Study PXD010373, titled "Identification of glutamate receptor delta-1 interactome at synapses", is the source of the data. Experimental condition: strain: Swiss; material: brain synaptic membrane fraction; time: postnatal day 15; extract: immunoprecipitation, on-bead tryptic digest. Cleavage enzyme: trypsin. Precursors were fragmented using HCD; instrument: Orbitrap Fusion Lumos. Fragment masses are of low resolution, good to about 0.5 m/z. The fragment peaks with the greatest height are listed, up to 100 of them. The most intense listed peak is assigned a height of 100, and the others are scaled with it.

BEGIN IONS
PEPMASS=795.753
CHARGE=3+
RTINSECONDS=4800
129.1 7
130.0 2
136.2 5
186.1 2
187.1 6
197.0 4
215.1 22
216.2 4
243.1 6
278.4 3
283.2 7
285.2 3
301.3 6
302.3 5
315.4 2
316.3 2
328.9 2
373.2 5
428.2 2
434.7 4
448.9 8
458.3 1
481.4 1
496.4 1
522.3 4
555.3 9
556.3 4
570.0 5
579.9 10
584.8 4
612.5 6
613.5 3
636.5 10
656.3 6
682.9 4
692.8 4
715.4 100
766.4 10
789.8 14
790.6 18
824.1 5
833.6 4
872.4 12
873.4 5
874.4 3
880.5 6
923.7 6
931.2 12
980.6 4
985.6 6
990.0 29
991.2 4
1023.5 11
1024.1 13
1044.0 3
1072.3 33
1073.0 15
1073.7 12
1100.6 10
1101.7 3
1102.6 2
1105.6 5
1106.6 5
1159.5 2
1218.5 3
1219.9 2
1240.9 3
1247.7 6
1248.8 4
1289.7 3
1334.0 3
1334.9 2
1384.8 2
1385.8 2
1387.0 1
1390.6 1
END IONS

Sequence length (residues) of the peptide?
It contains 21 residues.

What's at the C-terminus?
Residue: arginine (R).

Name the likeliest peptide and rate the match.
ELPGKTLDFHFDISETPIIGR
Chance of being right: 99%

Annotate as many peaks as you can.
215.1 [a2 or y2-NH3]; 243.1 [b2]; 458.3 [y4]; 555.3 [y5]; 556.3 [y5 iso1]; 570.0 [b10++]; 656.3 [y6]; 715.4 [y19+++]; 766.4 [y13++]; 789.8 [parent-H2O+++]; 824.1 [y14++]; 872.4 [y8]; 873.4 [y8 iso1]; 880.5 [y15++]; 931.2 [y16++]; 985.6 [y9]; 1023.5 [y18++]; 1072.3 [y19++]; 1100.6 [y10]; 1101.7 [y10 iso1]; 1247.7 [y11]; 1248.8 [y11 iso1]